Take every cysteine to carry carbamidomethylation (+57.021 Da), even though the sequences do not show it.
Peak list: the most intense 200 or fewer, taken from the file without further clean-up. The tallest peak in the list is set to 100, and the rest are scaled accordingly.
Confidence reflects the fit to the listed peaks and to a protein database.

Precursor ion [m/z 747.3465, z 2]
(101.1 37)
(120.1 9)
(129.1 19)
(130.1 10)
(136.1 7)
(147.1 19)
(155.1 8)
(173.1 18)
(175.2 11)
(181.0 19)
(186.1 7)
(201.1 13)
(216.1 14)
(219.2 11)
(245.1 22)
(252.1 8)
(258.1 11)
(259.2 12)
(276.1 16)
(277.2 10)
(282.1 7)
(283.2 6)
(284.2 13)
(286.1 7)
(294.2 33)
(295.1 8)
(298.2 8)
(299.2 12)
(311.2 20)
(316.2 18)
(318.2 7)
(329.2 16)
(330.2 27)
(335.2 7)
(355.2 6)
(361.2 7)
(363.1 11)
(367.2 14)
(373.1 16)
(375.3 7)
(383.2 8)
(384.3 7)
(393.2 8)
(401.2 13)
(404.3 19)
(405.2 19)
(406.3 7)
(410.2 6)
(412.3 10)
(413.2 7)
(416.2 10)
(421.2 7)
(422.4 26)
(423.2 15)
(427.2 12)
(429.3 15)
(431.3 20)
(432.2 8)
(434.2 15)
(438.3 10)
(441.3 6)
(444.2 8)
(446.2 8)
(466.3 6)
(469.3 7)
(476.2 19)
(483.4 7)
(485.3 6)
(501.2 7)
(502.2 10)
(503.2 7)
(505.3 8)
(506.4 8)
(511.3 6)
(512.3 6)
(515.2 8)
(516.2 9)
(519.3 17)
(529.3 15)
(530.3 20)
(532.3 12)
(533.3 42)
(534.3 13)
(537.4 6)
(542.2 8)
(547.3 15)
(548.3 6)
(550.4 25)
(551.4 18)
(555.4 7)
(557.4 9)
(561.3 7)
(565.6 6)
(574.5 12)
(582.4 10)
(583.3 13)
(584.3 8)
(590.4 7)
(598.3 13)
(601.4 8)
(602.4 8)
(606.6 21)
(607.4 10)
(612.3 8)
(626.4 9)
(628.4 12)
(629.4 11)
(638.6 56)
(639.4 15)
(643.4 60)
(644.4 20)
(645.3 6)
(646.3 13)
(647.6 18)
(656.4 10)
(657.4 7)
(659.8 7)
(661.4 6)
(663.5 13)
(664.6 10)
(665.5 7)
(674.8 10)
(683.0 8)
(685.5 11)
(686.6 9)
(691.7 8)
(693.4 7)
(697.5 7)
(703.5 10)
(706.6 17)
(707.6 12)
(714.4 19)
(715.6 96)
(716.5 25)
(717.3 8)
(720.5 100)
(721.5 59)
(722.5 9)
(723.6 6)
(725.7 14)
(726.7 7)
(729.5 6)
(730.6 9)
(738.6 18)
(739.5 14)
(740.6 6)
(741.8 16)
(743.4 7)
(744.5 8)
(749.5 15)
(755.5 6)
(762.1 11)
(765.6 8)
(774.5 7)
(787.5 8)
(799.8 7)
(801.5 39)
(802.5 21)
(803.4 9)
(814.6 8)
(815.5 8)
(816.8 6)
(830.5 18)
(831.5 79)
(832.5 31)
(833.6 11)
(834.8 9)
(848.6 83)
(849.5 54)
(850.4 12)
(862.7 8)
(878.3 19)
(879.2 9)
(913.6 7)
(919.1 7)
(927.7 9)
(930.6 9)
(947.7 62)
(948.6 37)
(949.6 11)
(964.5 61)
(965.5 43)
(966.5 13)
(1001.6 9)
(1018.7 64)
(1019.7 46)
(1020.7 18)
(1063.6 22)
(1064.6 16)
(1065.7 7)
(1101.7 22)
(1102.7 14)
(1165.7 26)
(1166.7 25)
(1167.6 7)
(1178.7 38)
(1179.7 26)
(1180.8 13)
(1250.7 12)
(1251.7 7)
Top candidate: M[Oxidation]PADVYSAPGGAWR (confident)
Mods: oxidation on M1; Molecular formula: C66H96N18O20S; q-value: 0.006; Order taken from the database: M1-P2, P9-A12
Ions assigned:
ion	m/z
a1	120.1
immonium Y	136.1
y1	175.2
b2	245.1
b3-H2O	298.2
b3	316.2
y2	361.2
b4	431.3
b5	530.3
y6-NH3	626.4
y6	643.4
y6 isotope	644.4
b6	693.4
y7-NH3	697.5
y7	714.4
parent-H2O++	738.6
y8	801.5
y8 isotope	802.5
y9	964.5
y9 isotope	965.5
y10	1063.6
y10 isotope	1064.6
y11	1178.7
y11 isotope	1179.7

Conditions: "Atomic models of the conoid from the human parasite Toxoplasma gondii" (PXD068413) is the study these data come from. Biological source: Toxoplasma gondii. enzyme=trypsin. Recorded on Orbitrap Eclipse. The fragment scans are low resolution (about ±0.5 m/z).